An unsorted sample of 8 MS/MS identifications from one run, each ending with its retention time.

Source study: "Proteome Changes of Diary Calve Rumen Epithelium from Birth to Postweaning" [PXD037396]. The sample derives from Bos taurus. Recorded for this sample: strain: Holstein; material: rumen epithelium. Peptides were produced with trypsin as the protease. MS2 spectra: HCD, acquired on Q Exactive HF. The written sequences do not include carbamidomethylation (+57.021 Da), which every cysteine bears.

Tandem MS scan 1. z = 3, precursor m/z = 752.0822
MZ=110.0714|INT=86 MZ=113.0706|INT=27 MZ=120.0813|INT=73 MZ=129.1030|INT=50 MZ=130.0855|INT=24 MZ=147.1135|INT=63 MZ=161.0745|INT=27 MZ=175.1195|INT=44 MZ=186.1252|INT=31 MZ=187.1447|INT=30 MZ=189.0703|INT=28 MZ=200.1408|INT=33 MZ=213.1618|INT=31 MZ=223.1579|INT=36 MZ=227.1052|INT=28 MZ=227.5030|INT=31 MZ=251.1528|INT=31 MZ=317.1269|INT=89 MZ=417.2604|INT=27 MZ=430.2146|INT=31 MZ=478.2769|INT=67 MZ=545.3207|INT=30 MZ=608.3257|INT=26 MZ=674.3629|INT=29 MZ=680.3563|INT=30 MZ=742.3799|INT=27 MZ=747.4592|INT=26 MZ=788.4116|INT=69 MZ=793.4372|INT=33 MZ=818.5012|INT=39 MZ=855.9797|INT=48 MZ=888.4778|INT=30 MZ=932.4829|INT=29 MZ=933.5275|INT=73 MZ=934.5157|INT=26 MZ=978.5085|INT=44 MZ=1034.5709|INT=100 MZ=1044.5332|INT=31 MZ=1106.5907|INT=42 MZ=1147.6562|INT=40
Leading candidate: GMQLLHINAQLTDALRPPHK picked at isotope +1 [0.90]
Ions assigned: 147.1135 -> y1, 478.2769 -> y4, 747.4592 -> y6, 818.5012 -> y7, 933.5275 -> y8, 1034.5709 -> y9, 1147.6562 -> y10, 855.9797 -> y15²⁺, 189.0703 -> b2, 317.1269 -> b3, 430.2146 -> b4, 680.3563 -> b6, 793.4372 -> b7, 978.5085 -> b9, 1106.5907 -> b10, 888.4778 -> b16²⁺, 129.1030 -> y1-H2O, 130.0855 -> y1-NH3, 161.0745 -> a2, 251.1528 -> int LH, 110.0714 -> H immonium
Retention time: 44.9 min

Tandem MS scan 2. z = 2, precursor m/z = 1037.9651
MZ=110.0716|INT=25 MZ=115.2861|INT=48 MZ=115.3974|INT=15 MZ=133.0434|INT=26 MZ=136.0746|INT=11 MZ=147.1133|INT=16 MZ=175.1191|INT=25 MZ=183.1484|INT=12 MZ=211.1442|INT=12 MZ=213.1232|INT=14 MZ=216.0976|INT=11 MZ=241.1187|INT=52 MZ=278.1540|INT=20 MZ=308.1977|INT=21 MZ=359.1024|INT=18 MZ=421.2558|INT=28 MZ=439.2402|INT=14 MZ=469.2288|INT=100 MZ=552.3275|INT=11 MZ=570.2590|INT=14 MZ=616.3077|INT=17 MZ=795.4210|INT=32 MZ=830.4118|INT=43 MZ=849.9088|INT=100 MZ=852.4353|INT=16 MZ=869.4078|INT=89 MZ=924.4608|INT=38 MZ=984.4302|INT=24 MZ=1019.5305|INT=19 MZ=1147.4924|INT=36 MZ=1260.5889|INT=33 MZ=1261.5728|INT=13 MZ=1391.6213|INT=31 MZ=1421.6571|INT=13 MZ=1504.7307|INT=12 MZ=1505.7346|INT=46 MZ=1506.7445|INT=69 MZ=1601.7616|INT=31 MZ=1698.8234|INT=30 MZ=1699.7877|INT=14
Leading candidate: DTCPPLMLYDPTTYEMK [0.99]
Ions assigned: 147.1133 -> y1, 278.1540 -> y2, 570.2590 -> y4, 869.4078 -> y7, 984.4302 -> y8, 1147.4924 -> y9, 1260.5889 -> y10, 1391.6213 -> y11, 1601.7616 -> y13, 1698.8234 -> y14, 849.9088 -> y14²⁺, 359.1024 -> b3-H2O, 308.1977 -> int PPL, 439.2402 -> int PPLM, 133.0434 -> C(cam) immonium, 136.0746 -> Y immonium
Retention time: 53.0 min

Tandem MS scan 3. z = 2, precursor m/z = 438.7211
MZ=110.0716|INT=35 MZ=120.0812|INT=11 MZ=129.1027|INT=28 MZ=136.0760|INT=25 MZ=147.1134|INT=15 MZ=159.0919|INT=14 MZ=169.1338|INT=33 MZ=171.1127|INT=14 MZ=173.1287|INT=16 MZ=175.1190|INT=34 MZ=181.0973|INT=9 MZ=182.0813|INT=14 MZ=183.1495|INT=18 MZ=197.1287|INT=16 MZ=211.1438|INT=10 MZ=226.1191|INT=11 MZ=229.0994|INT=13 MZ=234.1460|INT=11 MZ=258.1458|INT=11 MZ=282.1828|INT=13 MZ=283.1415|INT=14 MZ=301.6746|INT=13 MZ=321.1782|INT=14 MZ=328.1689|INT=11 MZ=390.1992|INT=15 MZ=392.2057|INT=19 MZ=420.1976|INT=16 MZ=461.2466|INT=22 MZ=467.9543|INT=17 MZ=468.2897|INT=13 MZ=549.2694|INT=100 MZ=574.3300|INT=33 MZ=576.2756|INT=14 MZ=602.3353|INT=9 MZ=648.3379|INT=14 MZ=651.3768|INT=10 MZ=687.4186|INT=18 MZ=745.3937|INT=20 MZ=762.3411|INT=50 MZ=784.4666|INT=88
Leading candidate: MPVPMSSK [0.99]
Ions assigned: 147.1134 -> y1, 234.1460 -> y2, 321.1782 -> y3, 549.2694 -> y5, 648.3379 -> y6, 745.3937 -> y7, 229.0994 -> b2, 328.1689 -> b3, 129.1027 -> y1-H2O
Looks chimeric with: LPANHPLLTGQR, 3+, precursor 439.59. Ions: 175.1190 -> y1, 211.1438 -> b2, 282.1828 -> b3, 461.2466 -> y4, 574.3300 -> y5, 687.4186 -> y6, 784.4666 -> y7
Retention time: 17.2 min

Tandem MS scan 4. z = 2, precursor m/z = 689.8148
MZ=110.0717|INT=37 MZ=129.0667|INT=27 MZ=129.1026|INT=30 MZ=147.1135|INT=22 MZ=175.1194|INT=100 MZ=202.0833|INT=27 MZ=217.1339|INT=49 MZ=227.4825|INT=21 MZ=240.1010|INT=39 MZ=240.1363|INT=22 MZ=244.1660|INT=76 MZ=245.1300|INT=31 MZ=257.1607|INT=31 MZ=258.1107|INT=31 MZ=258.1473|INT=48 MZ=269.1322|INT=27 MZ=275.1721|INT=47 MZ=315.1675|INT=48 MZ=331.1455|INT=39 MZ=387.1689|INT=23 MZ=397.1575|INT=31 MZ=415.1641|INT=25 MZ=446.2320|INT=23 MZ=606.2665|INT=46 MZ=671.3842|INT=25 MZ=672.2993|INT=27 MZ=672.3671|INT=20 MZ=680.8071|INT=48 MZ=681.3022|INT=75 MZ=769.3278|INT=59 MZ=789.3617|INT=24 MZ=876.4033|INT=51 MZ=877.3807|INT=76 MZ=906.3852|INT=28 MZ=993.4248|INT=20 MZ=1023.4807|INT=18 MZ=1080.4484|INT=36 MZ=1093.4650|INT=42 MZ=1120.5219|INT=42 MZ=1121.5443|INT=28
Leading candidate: QGLSSHYGQMDR [0.99]
Ions assigned: 175.1194 -> y1, 606.2665 -> y5, 769.3278 -> y6, 906.3852 -> y7, 993.4248 -> y8, 1080.4484 -> y9, 680.8071 -> p-H2O²⁺, 681.3022 -> p-NH3²⁺, 110.0717 -> H immonium
Retention time: 13.9 min

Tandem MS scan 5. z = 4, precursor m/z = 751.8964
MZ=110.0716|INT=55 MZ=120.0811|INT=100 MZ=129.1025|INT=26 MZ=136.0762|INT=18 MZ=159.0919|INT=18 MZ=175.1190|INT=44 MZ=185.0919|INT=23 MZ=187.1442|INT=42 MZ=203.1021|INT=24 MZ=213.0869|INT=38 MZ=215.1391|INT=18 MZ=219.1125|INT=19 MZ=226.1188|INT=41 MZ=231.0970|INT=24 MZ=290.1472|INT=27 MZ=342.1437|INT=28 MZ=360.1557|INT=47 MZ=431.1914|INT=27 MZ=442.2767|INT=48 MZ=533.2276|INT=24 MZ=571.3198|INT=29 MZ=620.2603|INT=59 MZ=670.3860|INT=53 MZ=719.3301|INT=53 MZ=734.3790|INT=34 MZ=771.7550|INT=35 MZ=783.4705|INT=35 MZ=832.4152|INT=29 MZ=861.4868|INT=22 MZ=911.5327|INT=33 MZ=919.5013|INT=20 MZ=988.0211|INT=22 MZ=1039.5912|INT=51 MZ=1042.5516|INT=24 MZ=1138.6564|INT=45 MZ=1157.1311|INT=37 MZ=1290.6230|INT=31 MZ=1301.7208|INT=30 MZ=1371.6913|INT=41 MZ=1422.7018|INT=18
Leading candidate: ETFAATAPQLHSNVVHYVQQIVEPLGR [0.99]
Ions assigned: 175.1190 -> y1, 442.2767 -> y4, 571.3198 -> y5, 670.3860 -> y6, 783.4705 -> y7, 911.5327 -> y8, 1039.5912 -> y9, 1138.6564 -> y10, 1301.7208 -> y11, 919.5013 -> y16²⁺, 988.0211 -> y17²⁺, 1157.1311 -> y20²⁺, 771.7550 -> y20³⁺, 231.0970 -> b2, 213.0869 -> b2-H2O, 360.1557 -> b3-H2O, 431.1914 -> b4-H2O, 203.1021 -> a2, 219.1125 -> int FA, 226.1188 -> int PQ, 290.1472 -> int FAA, 110.0716 -> H immonium, 120.0811 -> F immonium, 136.0762 -> Y immonium
Retention time: 53.1 min

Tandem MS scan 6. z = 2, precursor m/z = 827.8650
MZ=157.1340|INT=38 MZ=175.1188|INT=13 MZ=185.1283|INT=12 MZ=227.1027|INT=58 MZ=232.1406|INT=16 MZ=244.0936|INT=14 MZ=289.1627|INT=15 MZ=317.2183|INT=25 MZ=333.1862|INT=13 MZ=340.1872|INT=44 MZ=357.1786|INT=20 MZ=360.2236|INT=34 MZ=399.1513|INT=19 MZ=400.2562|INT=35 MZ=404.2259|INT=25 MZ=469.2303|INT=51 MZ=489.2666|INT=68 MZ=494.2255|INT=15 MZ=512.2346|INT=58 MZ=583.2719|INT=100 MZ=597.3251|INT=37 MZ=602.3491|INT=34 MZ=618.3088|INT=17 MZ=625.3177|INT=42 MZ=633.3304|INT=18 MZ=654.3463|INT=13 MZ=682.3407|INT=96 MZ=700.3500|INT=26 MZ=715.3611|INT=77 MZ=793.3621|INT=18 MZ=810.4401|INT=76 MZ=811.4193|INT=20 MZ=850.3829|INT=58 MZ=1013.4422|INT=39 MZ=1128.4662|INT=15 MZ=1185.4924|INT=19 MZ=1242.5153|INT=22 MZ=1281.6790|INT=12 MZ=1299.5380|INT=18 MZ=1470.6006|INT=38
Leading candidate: ALGGGGGGDYGCTQATGR [0.99]
Ions assigned: 175.1188 -> y1, 232.1406 -> y2, 333.1862 -> y3, 404.2259 -> y4, 633.3304 -> y6, 793.3621 -> y7, 850.3829 -> y8, 1013.4422 -> y9, 1128.4662 -> y10, 1185.4924 -> y11, 1242.5153 -> y12, 1299.5380 -> y13, 1470.6006 -> y16, 185.1283 -> b2, 157.1340 -> a2
Retention time: 14.7 min

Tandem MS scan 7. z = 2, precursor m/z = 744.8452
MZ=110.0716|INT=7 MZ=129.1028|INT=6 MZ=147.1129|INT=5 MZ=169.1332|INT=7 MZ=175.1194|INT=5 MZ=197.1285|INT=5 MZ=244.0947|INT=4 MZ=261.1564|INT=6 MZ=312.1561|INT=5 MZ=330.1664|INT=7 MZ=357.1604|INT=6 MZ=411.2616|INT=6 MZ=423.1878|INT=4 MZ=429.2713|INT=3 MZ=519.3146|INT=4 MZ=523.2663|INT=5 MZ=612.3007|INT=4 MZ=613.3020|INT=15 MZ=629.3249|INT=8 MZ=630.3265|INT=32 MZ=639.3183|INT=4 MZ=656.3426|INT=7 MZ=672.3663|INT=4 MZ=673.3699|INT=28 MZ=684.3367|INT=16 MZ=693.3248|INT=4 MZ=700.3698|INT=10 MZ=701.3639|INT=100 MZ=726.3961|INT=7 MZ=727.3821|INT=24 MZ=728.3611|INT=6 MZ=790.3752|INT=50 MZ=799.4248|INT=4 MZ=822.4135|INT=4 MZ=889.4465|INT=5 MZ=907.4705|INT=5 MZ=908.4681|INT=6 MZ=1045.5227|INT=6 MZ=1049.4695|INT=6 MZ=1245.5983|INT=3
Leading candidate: QDPVCVPPTSCTK [0.99]
Ions assigned: 147.1129 -> y1, 693.3248 -> y6, 790.3752 -> y7, 889.4465 -> y8, 1049.4695 -> y9, 1245.5983 -> y11, 244.0947 -> b2, 129.1028 -> y1-H2O, 423.1878 -> b4-NH3
Retention time: 19.3 min

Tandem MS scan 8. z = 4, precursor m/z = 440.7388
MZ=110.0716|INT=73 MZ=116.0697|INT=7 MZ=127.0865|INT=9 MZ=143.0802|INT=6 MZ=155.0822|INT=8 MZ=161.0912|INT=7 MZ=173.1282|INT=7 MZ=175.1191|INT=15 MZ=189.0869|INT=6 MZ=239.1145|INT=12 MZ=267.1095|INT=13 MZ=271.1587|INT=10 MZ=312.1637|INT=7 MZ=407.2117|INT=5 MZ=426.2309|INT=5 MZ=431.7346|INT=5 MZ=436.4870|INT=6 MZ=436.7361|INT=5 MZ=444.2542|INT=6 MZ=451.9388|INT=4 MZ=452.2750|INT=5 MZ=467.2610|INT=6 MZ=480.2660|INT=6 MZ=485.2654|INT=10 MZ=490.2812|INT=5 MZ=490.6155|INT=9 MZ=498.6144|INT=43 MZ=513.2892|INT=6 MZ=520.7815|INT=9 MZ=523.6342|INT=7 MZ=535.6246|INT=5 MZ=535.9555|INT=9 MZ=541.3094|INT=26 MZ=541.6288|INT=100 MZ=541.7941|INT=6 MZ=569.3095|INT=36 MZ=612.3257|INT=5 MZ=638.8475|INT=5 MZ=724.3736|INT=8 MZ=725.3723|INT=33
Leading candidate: HESLRPAGQSRPPTAR [0.99]
Ions assigned: 175.1191 -> y1, 444.2542 -> y4, 541.3094 -> y5, 271.1587 -> y5²⁺, 485.2654 -> y9²⁺, 520.7815 -> y10²⁺, 569.3095 -> y11²⁺, 498.6144 -> y14³⁺, 541.6288 -> y15³⁺, 267.1095 -> b2, 312.1637 -> b5²⁺, 407.2117 -> b11³⁺, 638.8475 -> y12-NH3²⁺, 239.1145 -> a2, 436.4870 -> p-NH3⁴⁺, 110.0716 -> H immonium, 436.7361 -> p-NH3⁴⁺ isotope
Retention time: 8.0 min